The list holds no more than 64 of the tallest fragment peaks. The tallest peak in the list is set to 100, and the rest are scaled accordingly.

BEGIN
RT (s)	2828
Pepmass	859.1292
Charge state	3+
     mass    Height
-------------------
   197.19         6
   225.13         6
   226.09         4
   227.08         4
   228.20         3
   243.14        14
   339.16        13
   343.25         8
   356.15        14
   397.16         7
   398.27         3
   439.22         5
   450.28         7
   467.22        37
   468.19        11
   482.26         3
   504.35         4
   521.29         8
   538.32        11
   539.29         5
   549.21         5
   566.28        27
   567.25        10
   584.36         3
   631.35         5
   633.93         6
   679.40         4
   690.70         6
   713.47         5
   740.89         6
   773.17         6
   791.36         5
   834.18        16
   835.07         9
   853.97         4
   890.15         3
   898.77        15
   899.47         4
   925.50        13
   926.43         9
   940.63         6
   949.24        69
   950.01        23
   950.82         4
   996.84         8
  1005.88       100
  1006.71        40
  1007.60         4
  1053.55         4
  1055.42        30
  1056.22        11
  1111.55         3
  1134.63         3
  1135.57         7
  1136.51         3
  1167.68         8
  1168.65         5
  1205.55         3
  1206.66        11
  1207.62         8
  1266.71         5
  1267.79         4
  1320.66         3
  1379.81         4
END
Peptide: [Gln->pyro-Glu]-QINQVITESTVIVNKPDNGQAPVK
Reliability: 0.99
Other contenders: nothing close
Elemental formula: C112H187N31O38; Mass error: +0.2 ppm; Intensity explained: 62%; Bonds covered: 14 of 23; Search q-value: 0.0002; Protein: Peptidase S74 domain-containing protein (Ccel_1519, B8I245)
Ion assignments:
m/z 197.19: a2
m/z 225.13: b2
m/z 339.16: b3
m/z 343.25: y3
m/z 439.22: a4
m/z 450.28: b4-NH3
m/z 467.22: b4
m/z 468.19: b4 isotope
m/z 538.32: a5
m/z 566.28: b5
m/z 567.25: b5 isotope
m/z 584.36: y11++
m/z 633.93: y12++
m/z 679.40: b6
m/z 713.47: y7
m/z 834.18: y16++
m/z 898.77: y17++
m/z 925.50: y9
m/z 926.43: y9 isotope
m/z 949.24: y18++
m/z 1005.88: y19++
m/z 1053.55: y10
m/z 1055.42: y20++
m/z 1167.68: y11
m/z 1266.71: y12
m/z 1267.79: y12 isotope
m/z 1379.81: y13

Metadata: Sample details: organism: Ruminiclostridium cellulolyticum + Desulfovibrio vulgaris + Methanospirillum hungatei + Methanosaeta concilii; strain: H10 + Hildenborough + JF-1 + GP6; material: cells (quad-culture cell pellet); medium: modified VM medium with 10 g/L cellulose. Digestion: trypsin. Acquired on LTQ Orbitrap Elite with HCD. MS2 resolution: low (0.5 m/z tolerance).